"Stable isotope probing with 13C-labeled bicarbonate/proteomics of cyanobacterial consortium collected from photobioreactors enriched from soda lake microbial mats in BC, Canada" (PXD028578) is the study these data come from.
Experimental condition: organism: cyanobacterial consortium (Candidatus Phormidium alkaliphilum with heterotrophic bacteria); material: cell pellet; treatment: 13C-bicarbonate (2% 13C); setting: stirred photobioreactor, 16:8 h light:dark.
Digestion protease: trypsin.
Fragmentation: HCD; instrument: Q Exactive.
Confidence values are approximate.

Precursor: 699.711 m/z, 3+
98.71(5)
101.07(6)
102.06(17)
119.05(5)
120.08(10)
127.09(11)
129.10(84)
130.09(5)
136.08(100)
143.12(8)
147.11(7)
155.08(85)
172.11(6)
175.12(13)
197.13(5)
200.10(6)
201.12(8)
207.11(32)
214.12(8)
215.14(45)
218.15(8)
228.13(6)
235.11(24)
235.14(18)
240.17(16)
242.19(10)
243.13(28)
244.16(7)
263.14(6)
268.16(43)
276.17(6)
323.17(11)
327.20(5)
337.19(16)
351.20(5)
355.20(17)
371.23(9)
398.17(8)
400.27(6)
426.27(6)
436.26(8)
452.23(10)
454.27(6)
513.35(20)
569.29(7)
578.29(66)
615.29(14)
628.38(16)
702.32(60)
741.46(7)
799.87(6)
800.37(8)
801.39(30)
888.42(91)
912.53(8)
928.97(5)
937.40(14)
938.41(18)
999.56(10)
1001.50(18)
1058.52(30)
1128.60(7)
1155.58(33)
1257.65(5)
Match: LKELENLEESGNLDLRPK
Conf.: fairly confident, 90%
Modified residues: none | Elemental formula: C90H153N25O32 | Theoretical neutral mass: 2096.1113 Da | Share of listed intensity explained: 19% | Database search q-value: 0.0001 | Observed mass: 2096.111 Da | Order taken from the database: L1-K2, L4-L7, G11-N12
Annotation: y1 +K = 147.11, y2 +P = 244.16, y3 +R = 400.27, y4 +L = 513.35, y5 +D = 628.38, y6 +L = 741.46, y8 +GN = 912.53, y9 +S = 999.56, y10 +E = 1128.60, y11 +E = 1257.65, b2 +LK = 242.19, b3 +E = 371.23, y1-18 = 129.10, y1-17 = 130.09, b6-18^2+ = 355.20, E immonium = 102.06